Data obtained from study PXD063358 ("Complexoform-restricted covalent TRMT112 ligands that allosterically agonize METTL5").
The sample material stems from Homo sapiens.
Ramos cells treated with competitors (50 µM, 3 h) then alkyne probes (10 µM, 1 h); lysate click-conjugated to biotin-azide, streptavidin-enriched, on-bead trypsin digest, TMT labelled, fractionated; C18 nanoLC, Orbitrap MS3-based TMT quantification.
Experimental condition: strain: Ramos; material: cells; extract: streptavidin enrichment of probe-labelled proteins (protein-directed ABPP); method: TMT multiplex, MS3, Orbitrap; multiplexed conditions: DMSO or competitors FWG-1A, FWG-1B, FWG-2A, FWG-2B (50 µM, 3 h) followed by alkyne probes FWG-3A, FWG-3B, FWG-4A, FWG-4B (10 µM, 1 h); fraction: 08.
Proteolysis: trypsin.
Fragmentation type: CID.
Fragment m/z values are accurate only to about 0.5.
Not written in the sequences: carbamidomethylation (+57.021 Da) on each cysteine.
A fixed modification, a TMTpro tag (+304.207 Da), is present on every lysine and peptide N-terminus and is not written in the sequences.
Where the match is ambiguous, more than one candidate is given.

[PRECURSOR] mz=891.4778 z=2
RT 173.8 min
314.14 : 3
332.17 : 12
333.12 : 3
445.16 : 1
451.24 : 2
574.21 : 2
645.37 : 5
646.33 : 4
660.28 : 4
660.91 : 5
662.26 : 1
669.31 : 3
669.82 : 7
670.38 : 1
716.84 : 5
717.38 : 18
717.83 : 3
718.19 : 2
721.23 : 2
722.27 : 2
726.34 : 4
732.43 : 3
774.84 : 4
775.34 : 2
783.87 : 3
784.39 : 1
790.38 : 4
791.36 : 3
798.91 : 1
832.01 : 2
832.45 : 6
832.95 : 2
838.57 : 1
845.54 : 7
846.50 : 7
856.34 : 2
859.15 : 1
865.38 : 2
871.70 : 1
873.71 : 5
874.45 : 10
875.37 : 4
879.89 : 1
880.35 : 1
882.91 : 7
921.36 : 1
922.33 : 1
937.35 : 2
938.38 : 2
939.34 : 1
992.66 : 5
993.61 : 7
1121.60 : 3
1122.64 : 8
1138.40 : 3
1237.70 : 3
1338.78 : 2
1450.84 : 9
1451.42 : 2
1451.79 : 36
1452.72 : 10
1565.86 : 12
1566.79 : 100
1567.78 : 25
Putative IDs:
1. NLLSLFEDTLDPT [0.90]
Precursor mass error: -0.5 ppm; Source protein: Membrane-associated tyrosine- and threonine-specific cdc2-inhibitory kinase (PKMYT1, Q99640); Residues: 487-499; Organism: Homo sapiens; Neutral mass: 1780.941 Da
Fragment ions: 332.17 -> y3, 1565.86 -> b11, 1450.84 -> b10, 845.54 -> b5, 992.66 -> b6, 645.37 -> b3, 790.38 -> y7, 1121.60 -> b7, 732.43 -> b4, 791.36 -> y7 iso1, 314.14 -> y3-H2O, 937.35 -> y8